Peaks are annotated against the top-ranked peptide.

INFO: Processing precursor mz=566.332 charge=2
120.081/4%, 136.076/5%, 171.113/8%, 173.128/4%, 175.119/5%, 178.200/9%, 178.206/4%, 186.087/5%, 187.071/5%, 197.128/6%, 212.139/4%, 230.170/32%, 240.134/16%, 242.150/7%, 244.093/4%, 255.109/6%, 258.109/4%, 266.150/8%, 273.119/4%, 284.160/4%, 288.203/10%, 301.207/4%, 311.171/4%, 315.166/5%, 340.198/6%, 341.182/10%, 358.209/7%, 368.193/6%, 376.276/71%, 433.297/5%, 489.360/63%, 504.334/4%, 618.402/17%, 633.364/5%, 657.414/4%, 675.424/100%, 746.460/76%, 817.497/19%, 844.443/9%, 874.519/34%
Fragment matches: 376.28 is y(1) +K[+229.1629], 489.36 is y(2) +L, 618.40 is y(3) +E, 675.42 is y(4) +G, 746.46 is y(5) +A, 817.50 is y(6) +A, 874.52 is y(7) +G, 315.17 is b(4), 657.41 is y(4)-H2O, 240.13 is b(3)-H2O, 368.19 is b(5)-H2O, 171.11 is int. LG, 187.07 is int. GE, 242.15 is int. LGA, 258.11 is int. AGE, 230.17 is whole tag
ID: GSLGAAGELK[+229.1629], 99%
Modified residues: a TMT 6/10/11-plex tag on K10 | Formula: C46[13C]4H87N12[15N]O16 | Backbone bonds with an ion: 7 of 9 | Protein match: AHNAK nucleoprotein (Ahnak, E9Q616) | Organism: Mus musculus | Residues the ladder does not order: G1-L3

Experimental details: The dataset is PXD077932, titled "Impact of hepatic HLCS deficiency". Species of origin: Mus musculus. Conditions of this sample: run type: fraction series; material: liver; genotype: Hlcs floxed; time: 24 h fasted; tmt mix: eGFP-injected control and iCre-injected Hlcs liver knockout; fraction: 24. Enzymatic digestion was performed using trypsin. Fragmentation: HCD; instrument: Orbitrap Fusion Lumos.